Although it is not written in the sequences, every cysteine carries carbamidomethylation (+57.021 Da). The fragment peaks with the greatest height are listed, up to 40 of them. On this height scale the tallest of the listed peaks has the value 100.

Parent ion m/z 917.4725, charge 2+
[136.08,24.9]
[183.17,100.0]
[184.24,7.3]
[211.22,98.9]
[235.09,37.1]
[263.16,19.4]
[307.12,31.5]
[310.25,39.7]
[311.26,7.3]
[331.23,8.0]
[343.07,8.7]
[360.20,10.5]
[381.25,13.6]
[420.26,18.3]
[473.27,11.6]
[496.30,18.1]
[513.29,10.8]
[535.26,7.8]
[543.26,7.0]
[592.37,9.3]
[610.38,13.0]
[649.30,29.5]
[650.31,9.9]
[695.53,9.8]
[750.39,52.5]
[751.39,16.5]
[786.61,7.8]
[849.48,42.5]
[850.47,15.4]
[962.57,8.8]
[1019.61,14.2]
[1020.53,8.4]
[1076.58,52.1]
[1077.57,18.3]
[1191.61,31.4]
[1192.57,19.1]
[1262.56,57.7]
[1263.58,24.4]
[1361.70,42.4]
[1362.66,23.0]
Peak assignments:
- 307.12: y2 +CK
- 420.26: y3 +I
- 535.26: y4 +D
- 592.37: y5 +G
- 649.30: y6 +G
- 750.39: y7 +T
- 849.48: y8 +V
- 962.57: y9 +I
- 1019.61: y10 +G
- 1076.58: y11 +G
- 1191.61: y12 +D
- 1262.56: y13 +A
- 1361.70: y14 +V
- 786.61: y16^2 +PI
- 263.16: b2 +YV
- 360.20: b3 +P
- 473.27: b4 +I
- 235.09: a2
- 650.31: y6 M+1
- 751.39: y7 M+1
- 850.47: y8 M+1
- 1020.53: y10 M+1
- 1077.57: y11 M+1
- 1192.57: y12 M+1
- 1263.58: y13 M+1
- 1362.66: y14 M+1
Proposed peptide: YVPIVADGGIVTGGDICK
Probability: 0.99
Lower-ranked matches: none close
Mods: only the fixed ones | Chemical formula: C81H132N20O26S | Calculated mass: 1832.9342 Da | Mass error: -2.1 ppm | Matched intensity: 63% | Bonds covered: 15 of 17 | Residues the ladder does not order: Y1-V2, C17-K18

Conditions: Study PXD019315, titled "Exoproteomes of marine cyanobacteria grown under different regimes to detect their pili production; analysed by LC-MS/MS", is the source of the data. Organism: Synechococcus sp. Conditions of this sample: strain: WH7803; genotype: wild type; medium: ASW medium. Proteins were digested with trypsin. Instrument and fragmentation method: Orbitrap Fusion, HCD. Fragment tolerance: 0.5 m/z.